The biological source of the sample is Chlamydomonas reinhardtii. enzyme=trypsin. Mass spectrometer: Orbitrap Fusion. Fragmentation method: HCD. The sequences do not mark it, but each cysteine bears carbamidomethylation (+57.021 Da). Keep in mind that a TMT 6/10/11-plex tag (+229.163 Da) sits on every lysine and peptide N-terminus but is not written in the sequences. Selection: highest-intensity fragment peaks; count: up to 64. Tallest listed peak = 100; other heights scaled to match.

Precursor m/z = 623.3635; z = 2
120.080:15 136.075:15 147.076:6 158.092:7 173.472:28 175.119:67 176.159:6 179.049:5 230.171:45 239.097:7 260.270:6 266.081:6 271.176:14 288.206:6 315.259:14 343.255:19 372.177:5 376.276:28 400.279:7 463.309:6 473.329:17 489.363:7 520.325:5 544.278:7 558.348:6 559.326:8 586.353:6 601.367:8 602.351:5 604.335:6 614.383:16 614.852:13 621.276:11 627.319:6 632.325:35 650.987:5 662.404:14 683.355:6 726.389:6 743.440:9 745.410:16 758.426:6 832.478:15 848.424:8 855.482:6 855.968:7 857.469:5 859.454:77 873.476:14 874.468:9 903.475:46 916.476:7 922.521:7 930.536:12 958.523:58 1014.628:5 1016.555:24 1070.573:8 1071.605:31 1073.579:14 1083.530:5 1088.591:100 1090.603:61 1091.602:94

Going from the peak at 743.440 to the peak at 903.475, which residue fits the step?
The distance between the peaks is 160.035, which fits the residue mass of cysteine (C) with carbamidomethylation, 160.031.

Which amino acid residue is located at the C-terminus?
R (arginine).

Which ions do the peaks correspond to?
175.119 y1
288.206 y2
743.440 y6
903.475 y7
343.255 b1
632.325 b3
745.410 b4
859.454 b5
958.523 b6
1071.605 b7
158.092 y1-NH3
271.176 y2-NH3
315.259 a1
604.335 a3
614.852 parent-NH3++
230.171 whole tag

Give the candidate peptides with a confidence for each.
LCELNVLR
Estimated confidence: secure, 99%

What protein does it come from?
Carbonic anhydrase (CHLRE_13g607350v5, A0A2K3D1I6), residues 208 to 215; number of other genes with the same peptide: 2.

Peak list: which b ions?
b1, b3, b4, b5, b6 and b7.

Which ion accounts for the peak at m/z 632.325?
m/z 632.325 represents b3, namely the first 3 residues (LCE), charge 1+.

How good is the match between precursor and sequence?
With a calculated m/z of 623.3630, the error comes to +0.9 ppm.